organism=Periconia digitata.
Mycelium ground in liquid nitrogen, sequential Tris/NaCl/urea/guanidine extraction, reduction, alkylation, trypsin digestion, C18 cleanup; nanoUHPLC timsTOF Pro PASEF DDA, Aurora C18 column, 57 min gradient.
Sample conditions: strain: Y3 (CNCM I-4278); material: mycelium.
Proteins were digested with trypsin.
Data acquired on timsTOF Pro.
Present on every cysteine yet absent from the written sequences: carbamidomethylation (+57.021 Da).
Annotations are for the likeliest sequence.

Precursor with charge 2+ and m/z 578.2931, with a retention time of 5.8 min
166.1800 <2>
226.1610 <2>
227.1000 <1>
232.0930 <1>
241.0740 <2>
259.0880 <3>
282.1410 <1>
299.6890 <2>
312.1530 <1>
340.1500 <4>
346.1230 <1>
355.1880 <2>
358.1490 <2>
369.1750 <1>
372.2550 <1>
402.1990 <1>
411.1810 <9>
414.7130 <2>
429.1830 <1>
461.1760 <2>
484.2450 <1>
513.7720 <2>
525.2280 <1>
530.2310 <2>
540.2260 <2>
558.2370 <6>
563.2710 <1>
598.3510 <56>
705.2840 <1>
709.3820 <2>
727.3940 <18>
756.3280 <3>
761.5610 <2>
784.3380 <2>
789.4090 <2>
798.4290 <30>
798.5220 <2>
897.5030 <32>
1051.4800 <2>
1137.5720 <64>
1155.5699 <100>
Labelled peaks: 227.1000 [int(EP)]; 259.0880 [b2]; 340.1500 [b3-H2O]; 372.2550 [y3]; 411.1810 [b4-H2O]; 513.7720 [y9++]; 540.2260 [b5-H2O]; 558.2370 [b5]; 598.3510 [y5]; 709.3820 [y6-H2O]; 727.3940 [y6]; 784.3380 [b7]; 798.4290 [y7]; 897.5030 [y8]
Best match: EEVAEPEKPK (confidence 99%)
Chemical formula: C50H82N12O19
Theoretical neutral mass: 1154.5819 Da
Precursor mass error: -8.9 ppm
Intensity explained: 45%
Bond coverage: 6 of 9
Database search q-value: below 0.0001
Organism: Periconia digitata
Order taken from the database: P6-E7, K8-K10